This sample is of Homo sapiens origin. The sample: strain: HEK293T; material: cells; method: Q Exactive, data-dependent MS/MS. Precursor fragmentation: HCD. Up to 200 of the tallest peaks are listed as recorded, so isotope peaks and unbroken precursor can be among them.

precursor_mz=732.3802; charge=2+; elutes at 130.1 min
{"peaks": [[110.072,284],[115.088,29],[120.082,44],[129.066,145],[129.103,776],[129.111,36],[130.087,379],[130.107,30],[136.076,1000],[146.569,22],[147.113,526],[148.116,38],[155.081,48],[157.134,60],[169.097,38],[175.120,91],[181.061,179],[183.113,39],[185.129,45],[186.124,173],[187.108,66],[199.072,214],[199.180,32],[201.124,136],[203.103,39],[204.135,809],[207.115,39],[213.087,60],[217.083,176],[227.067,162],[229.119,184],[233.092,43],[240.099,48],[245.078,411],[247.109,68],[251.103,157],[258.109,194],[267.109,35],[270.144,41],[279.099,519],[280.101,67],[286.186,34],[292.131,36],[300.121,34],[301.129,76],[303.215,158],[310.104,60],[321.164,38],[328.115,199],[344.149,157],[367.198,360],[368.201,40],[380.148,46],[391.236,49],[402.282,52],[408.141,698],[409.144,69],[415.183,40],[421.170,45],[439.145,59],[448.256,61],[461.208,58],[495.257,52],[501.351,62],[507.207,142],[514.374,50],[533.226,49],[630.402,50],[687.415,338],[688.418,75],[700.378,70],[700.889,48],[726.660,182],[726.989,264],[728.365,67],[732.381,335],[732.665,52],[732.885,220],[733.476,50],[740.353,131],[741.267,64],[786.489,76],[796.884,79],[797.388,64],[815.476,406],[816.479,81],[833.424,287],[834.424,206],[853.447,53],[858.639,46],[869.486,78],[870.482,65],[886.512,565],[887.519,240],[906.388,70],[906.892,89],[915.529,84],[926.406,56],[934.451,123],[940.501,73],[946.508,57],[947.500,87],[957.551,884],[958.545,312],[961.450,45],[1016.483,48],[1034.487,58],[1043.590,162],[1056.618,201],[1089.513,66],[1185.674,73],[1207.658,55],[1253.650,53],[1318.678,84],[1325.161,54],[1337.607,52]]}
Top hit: YDEVAAQGEVVRK
ID confidence: firm
Chemical formula: C63H102N18O22; Monoisotopic mass: 1462.7416 Da; Share of listed intensity explained: 56%; From protein: Bifunctional glutamate/proline--tRNA ligase (EPRS1, P07814)
Ion assignments:
y1-H2O	129.103
y1-NH3	130.087
y1-H2O M+1	130.107
imm(Y)	136.076
y1	147.113
y1 M+1	148.116
internal EV-CO	201.124
internal DE-CO	217.083
internal DE-H2O	227.067
internal EV	229.119
internal DE	245.078
a2	251.103
b2	279.099
b2 M+1	280.101
y2-NH3	286.186
y2	303.215
internal DEV	344.149
a3	380.148
y3	402.282
b3	408.141
b3 M+1	409.144
internal DEVA	415.183
y4	501.351
b4	507.207
y5	630.402
y6	687.415
y6 M+1	688.418
precursor^2	732.381
precursor^2 M+1	732.885
y7	815.476
y7 M+1	816.479
y8-NH3	869.486
y8-NH3 M+1	870.482
y8	886.512
y8 M+1	887.519
y9	957.551
y10	1056.618